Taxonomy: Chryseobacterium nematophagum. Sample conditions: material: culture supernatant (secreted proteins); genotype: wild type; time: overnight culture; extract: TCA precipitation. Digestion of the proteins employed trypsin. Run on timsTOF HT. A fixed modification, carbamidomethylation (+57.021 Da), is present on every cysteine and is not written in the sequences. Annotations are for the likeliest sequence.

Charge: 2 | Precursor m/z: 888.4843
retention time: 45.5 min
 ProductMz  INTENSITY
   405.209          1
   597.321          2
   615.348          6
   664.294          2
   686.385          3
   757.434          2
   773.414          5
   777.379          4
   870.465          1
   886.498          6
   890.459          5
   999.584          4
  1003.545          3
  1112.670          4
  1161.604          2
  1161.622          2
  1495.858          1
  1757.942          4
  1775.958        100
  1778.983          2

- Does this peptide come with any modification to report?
  No, none.

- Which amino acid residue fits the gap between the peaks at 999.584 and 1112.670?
  The gap equals 113.086 and corresponds to leucine or isoleucine (L/I), which has a residue mass of 113.084.

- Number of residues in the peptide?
  17 residues long.

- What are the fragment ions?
  405.209 -> y4, 615.348 -> y6 +PL, 686.385 -> y7 +A, 773.414 -> y8 +S, 886.498 -> y9 +L, 999.584 -> y10 +I, 1112.670 -> y11 +L, 757.434 -> y15++, 664.294 -> b6, 777.379 -> b7 +L, 890.459 -> b8 +I, 1003.545 -> b9 +L, 1161.622 -> b11 +SA, 1495.858 -> y15-H2O, 1775.958 -> prec

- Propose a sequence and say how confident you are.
  FDESGKLILSAPLGSNK - 99%

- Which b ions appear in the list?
  b6, b7, b8, b9 and b11.

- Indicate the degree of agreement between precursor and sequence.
  theoretical_mz=888.4805; error=+4.2 ppm.

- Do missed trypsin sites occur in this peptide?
  missed=1; after K6.

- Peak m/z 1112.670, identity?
  The ion at m/z 1112.670 is y11, corresponding to the last 11 residues (LILSAPLGSNK), charge 1+.